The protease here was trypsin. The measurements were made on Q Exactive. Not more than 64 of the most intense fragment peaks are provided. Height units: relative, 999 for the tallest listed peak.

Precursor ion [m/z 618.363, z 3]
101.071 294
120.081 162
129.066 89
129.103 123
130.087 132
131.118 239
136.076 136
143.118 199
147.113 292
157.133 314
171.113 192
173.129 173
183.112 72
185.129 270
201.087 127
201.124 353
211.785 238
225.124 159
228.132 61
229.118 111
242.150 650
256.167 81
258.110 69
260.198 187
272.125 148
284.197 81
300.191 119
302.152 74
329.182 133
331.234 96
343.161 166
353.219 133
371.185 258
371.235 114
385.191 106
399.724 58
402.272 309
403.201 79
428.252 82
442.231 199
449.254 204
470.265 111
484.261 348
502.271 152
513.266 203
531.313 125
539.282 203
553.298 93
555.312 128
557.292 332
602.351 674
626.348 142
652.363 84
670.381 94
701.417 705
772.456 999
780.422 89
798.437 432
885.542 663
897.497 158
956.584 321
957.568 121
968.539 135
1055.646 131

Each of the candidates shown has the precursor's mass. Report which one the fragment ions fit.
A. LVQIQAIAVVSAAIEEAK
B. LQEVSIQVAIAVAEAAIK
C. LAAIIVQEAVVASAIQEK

The answer is B.

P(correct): 99%
Assigned peaks: 101.071: immonium Q, 129.103: y1-H2O+, 130.087: y1-NH3+, 143.118: VA-CO internal, 147.113: y1+, 157.133: AI-CO internal, 171.113: VA internal, 173.129: SI-CO internal, 183.112: SI-H2O internal, 185.129: AI internal, 201.087: AE internal, 201.124: SI internal, 225.124: b2-NH3+, 228.132: QV internal, 229.118: EV internal, 242.150: b2+, 256.167: AIA internal, 258.110: QE internal, 260.198: y2+, 272.125: AEA internal, 284.197: VAI internal, 300.191: VSI internal, 329.182: SIQ internal, 331.234: y3+, 343.161: AEAA internal, 402.272: y4+, 428.252: VSIQ internal, 470.265: b4+, 531.313: y5+, 539.282: b5-H2O+, 557.292: b5+, 602.351: y6+, 652.363: b6-H2O+, 670.381: b6+, 701.417: y7+, 772.456: y8+, 780.422: b7-H2O+, 798.437: b7+, 885.542: y9+, 897.497: b8+, 956.584: y10+, 968.539: b9+, 1055.646: y11+